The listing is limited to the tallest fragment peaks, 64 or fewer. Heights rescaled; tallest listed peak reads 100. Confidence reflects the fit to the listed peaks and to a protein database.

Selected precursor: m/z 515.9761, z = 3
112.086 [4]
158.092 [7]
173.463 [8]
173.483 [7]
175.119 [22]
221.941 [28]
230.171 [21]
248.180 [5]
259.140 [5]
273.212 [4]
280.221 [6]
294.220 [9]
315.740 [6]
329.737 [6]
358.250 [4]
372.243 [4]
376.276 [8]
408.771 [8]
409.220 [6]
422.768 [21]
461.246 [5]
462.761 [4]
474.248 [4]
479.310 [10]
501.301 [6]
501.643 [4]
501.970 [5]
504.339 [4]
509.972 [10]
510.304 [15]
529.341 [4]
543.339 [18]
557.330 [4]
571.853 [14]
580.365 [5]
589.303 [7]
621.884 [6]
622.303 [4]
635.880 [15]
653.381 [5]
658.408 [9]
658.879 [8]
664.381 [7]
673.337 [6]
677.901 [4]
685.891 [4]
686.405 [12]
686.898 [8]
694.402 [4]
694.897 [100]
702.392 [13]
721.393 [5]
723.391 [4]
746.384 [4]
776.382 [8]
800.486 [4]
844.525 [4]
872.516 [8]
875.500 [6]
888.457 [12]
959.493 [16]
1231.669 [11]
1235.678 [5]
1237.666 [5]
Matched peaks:
- 175.12: y1
- 461.25: y4
- 589.30: y5
- 702.39: y6
- 888.46: y8
- 959.49: y9
- 294.22: b1^2+
- 329.74: b2^2+
- 358.25: b3^2+
- 844.53: b4
- 422.77: b4^2+
- 479.31: b5^2+
- 543.34: b6^2+
- 571.85: b7^2+
- 635.88: b8^2+
- 686.41: b9^2+
- 158.09: y1-NH3
- 259.14: y2-NH3
- 677.90: b9-NH3^2+
- 509.97: parent-H2O^3+
- 510.30: parent-NH3^3+
- 112.09: imm R-NH3
- 230.17: intact tag
Best hit: (tmt)-K(tmt)AGEIQGQTR
Confidence: 99%
Other candidates: n/a
Molecular formula: C60[13C]8H118N18[15N]2O20; Precursor mass error: +1.6 ppm; Backbone bonds with an ion: 9 of 9; Observed mass: 1544.906 Da; Stretches of unproven order: none

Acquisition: Sample from Chlamydomonas reinhardtii. Recorded for this sample: material: extracellular vesicles from culture medium. Cleaved with trypsin. The instrument was Orbitrap Fusion, and the fragmentation method was HCD.